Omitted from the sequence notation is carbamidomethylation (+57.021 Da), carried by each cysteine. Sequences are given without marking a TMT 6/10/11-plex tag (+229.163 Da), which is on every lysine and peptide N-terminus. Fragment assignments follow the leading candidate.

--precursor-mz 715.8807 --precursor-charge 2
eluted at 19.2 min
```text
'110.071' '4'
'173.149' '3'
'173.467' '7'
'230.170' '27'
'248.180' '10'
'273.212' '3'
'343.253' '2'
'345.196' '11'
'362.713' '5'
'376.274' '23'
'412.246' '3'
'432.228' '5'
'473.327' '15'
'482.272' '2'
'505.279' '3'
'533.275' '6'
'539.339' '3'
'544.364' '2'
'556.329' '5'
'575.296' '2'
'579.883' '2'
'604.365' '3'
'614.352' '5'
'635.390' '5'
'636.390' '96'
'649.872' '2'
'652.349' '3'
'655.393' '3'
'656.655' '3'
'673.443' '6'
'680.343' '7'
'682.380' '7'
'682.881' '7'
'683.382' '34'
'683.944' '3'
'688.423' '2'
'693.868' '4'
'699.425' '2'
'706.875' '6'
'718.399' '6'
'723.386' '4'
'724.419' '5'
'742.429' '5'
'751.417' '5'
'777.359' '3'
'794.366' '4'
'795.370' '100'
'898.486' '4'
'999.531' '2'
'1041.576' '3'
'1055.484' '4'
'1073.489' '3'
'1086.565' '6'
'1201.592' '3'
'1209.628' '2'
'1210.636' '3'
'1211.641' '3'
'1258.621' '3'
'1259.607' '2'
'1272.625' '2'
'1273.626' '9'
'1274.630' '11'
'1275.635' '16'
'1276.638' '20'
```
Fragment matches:
mz,ion
376.274,y1
539.339,y2
636.390,y3
751.417,y4
898.486,y5
999.531,y6
1086.565,y7
345.196,b1
432.228,b2
533.275,b3
680.343,b4
795.370,b5
1055.484,b7
777.359,b5-H2O
505.279,a3
652.349,a4
706.875,parent-H2O^2
230.170,intact tag
Assignment: DSTFDPYK (99%)
Monoisotopic mass: 1429.7495 Da | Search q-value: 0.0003 | Protein's organism: Chaetomium thermophilum | Precursor neutral mass: 1429.747 Da | Residues the ladder does not order: none

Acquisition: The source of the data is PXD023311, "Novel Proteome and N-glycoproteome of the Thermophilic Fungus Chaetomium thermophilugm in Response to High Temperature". Species: Thermochaetoides thermophila. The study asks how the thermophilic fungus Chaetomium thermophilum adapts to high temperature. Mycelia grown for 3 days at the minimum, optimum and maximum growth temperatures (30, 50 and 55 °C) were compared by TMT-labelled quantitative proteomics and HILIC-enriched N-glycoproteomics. Recorded for this sample: strain: CGMCC 3.17990; material: mycelium; medium: CCM medium; time: 3 days growth; temperature: 30, 50 and 55 °C mixed in one TMT set; fraction: 11. Proteins were proteolysed with trypsin. Acquisition details: instrument Q Exactive Plus, fragmentation HCD.